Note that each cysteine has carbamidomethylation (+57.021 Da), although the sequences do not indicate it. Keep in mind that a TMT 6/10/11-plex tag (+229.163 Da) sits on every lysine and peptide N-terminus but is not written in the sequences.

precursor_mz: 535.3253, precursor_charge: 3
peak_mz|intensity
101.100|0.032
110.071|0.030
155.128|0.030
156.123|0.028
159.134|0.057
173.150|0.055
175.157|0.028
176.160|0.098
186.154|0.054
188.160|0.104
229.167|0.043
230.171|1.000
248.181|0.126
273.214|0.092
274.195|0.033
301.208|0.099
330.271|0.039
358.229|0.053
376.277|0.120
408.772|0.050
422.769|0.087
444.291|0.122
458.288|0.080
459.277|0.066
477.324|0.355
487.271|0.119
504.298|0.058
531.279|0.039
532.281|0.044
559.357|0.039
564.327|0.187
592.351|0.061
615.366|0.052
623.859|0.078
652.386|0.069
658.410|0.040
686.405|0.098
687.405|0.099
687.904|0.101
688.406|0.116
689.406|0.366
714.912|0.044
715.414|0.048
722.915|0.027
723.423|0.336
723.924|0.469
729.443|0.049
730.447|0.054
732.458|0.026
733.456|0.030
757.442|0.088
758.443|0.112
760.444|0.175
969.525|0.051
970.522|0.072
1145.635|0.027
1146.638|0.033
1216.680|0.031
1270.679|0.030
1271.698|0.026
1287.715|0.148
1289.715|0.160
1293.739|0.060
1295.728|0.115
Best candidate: AGEKAPDTK
How sure: secure
Alternatives: n/a
Modifications: only the fixed ones
Chemical formula: C62[13C]12H125N14[15N]3O21
Theoretical neutral mass: 1602.9550 Da
Precursor error: -0.6 ppm
Bond coverage: 8 of 8
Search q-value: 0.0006
Source protein: Large ribosomal subunit protein eL6 (Rpl6, P47911)
Position in protein: 2-10
Protein's organism: Mus musculus
Observed mass: 1602.954 Da
Order not shown by the fragments: none
Ion assignments: {"y1": 376.277, "y2": 477.324, "y3": 592.351, "y4": 689.406, "y5": 760.444, "y6++": 559.357, "y8++": 652.386, "b1": 301.208, "b2": 358.229, "b3": 487.271, "b4++": 422.769, "b5++": 458.288, "b7++": 564.327, "y7-NH3++": 615.366, "a1": 273.214, "a3": 459.277, "intact tag": 230.171}

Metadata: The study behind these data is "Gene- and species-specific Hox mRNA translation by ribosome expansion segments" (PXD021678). Derived from Mus musculus. Sample conditions: strain: C3H/10T1/2; material: cell lysate; extract: 4xS1m aptamer RNA pulldown, RNase A eluate. Protease used: trypsin. Spectra were recorded on LTQ Orbitrap Elite using HCD fragmentation.